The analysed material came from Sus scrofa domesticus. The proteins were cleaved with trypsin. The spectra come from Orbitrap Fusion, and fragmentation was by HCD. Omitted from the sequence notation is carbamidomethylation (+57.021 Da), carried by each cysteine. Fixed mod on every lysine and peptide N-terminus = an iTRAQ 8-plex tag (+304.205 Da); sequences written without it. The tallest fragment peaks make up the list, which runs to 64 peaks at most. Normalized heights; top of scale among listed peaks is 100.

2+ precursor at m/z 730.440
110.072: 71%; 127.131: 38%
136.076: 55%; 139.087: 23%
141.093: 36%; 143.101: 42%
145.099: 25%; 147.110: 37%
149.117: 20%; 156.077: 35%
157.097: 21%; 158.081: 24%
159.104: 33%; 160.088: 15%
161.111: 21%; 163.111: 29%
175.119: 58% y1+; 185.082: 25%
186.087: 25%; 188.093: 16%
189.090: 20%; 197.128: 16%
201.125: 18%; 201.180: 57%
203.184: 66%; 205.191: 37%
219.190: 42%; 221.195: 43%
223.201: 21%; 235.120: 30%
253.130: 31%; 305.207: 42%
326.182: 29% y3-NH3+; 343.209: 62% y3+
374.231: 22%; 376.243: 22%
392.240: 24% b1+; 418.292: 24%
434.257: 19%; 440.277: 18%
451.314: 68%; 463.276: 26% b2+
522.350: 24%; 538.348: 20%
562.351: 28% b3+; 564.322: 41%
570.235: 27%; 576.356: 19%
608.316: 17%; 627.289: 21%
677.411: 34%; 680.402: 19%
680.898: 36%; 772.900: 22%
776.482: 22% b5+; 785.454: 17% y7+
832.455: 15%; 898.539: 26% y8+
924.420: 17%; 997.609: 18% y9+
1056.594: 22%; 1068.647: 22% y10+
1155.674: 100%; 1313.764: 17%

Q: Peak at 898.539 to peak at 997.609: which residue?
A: Gap of 99.070 observed, consistent with residue mass 99.068 for valine (V).

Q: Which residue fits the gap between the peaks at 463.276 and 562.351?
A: A residue mass of 99.068, that of valine (V), matches the observed gap of 99.075.

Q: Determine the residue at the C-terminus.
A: Arginine, i.e. R.

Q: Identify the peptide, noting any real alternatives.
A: SAVLTVLEPAR (0.99)

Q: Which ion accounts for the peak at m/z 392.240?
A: For m/z 392.240, the assignment is b1+: the first residue (S), charge 1+.

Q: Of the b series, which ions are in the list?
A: b1, b2, b3 and b5.

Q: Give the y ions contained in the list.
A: y1, y3, y7, y8, y9 and y10.